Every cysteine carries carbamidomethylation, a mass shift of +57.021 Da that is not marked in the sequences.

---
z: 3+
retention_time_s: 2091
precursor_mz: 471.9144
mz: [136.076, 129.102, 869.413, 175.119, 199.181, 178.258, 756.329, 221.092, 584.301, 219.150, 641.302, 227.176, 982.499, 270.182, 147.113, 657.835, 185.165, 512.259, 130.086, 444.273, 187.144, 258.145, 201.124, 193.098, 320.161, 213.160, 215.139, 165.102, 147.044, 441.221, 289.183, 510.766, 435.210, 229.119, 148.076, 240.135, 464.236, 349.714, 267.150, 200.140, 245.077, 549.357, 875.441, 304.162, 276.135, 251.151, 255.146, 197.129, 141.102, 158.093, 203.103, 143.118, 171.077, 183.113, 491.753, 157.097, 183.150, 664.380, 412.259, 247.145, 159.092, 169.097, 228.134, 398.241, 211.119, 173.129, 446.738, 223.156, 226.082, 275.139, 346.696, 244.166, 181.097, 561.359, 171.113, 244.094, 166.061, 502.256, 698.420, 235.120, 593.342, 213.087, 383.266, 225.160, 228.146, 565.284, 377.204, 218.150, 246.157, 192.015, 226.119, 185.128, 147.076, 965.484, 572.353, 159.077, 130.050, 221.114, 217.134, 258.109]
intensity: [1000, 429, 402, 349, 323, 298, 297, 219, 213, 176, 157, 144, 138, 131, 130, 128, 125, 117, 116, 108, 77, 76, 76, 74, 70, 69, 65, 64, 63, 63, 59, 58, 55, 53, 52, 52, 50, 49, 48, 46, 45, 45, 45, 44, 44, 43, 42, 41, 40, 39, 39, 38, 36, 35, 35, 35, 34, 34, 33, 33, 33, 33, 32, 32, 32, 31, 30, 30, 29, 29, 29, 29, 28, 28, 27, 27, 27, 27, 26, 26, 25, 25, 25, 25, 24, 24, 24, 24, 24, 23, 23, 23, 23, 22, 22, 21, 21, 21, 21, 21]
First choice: VFFQAEDRFVR
Assignment confidence: 90%
Formula: C66H96N18O17
Theoretical neutral mass: 1412.7201 Da
Matched intensity: 15%
Bond coverage: 7 of 10
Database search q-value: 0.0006
Protein match: Activator of basal transcription 1 (ABT1, Q9ULW3)
Observed mass: 1412.721 Da
Stretches of unproven order: A5-E6, R8-V10
Fragment ions: y1 175.119 | y4 2+ 289.183 | y5 2+ 346.696 | y7 2+ 446.738 | y8 2+ 510.766 | y9 2+ 584.301 | y10 2+ 657.835 | b2 247.145 | y1-NH3 158.093 | y7-NH3 875.441 | y8-NH3 2+ 502.256 | a2 219.150
Another precursor seems to contribute: YGVIILDEAHER (3+, m/z 472.25): b2 221.092 | y2 304.162 | b3 320.161 | y3 441.221 | y4 512.259 | y5 641.302 | y6 756.329 | y7 869.413 | y8 982.499

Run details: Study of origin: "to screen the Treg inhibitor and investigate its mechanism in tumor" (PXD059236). Sample: Homo sapiens. Recorded for this sample: strain: HEK293T expressing RUNX1-Clu-Myc; genotype: overexpression of RUNX1-Clu-Myc; treatment: MG132 then Lanatoside C; dose: MG132 5 µM; time: MG132 1 h, then Lanatoside C 6 h. The proteins had been digested by trypsin. Measured on Orbitrap Fusion Lumos (HCD).